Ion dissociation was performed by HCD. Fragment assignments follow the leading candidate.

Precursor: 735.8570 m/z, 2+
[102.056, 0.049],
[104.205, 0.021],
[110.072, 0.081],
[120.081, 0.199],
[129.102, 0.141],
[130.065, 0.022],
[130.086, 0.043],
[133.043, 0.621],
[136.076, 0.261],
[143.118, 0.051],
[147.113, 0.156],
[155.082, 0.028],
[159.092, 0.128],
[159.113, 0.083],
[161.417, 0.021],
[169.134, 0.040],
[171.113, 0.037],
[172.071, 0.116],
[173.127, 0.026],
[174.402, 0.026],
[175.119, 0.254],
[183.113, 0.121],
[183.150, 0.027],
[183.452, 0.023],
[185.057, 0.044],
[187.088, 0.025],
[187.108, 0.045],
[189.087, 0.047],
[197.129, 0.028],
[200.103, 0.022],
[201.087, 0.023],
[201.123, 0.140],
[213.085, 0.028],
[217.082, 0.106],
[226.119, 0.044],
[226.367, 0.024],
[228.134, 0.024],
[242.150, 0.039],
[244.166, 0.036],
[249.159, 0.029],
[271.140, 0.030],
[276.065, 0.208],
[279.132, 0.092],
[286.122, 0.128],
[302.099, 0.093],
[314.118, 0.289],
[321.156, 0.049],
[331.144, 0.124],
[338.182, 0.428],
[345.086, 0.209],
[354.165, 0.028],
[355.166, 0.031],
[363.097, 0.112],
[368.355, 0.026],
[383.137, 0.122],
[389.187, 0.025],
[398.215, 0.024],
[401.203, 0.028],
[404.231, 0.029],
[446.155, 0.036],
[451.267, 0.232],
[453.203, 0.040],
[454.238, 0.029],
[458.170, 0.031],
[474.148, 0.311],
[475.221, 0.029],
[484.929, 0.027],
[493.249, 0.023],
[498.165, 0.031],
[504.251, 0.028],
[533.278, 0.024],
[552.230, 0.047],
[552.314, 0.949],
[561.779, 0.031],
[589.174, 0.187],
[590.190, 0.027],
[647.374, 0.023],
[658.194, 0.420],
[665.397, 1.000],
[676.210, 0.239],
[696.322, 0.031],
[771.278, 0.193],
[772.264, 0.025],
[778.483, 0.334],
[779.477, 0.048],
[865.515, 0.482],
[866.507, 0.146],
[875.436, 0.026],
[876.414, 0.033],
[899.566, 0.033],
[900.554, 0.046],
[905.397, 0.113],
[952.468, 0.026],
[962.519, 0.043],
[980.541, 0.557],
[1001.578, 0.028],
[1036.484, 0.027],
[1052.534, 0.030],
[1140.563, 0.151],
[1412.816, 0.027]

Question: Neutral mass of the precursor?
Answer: Neutral mass: 1469.699 Da; formula: (m/z − 1.00728) × 2.

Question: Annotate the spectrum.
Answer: a_1 at 133.043, immonium Y at 136.076, internal GL-CO at 143.118, internal GL at 171.113, internal SI-CO at 173.127, y_1 at 175.119, internal SI-H2O at 183.113, internal SI at 201.123, internal C(cam)D at 276.065, y_2-NH3 at 321.156, b_3 at 331.144, y_2 at 338.182, internal C(cam)DS-H2O at 345.086, internal C(cam)DS at 363.097, y_3 at 451.267, y_4 at 552.314, y_9-H2O++ at 561.779, y_5 at 665.397, y_6 at 778.483, y_7 at 865.515, y_8 at 980.541, y_9 at 1140.563

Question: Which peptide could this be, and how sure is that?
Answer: C(cam)GLC(cam)DSIITIYR
Reliability: secure, 99%

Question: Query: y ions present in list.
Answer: y1, y2, y3, y4, y5, y6, y7, y8 and y9.

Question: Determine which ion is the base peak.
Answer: At m/z 665.397 the ion is y_5, which denotes the last 5 residues (ITIYR), charge 1+.

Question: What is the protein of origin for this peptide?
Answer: Mitochondrial carrier homolog 2 (MTCH2, Q9Y6C9), residues 160 to 171.

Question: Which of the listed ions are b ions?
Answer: b3.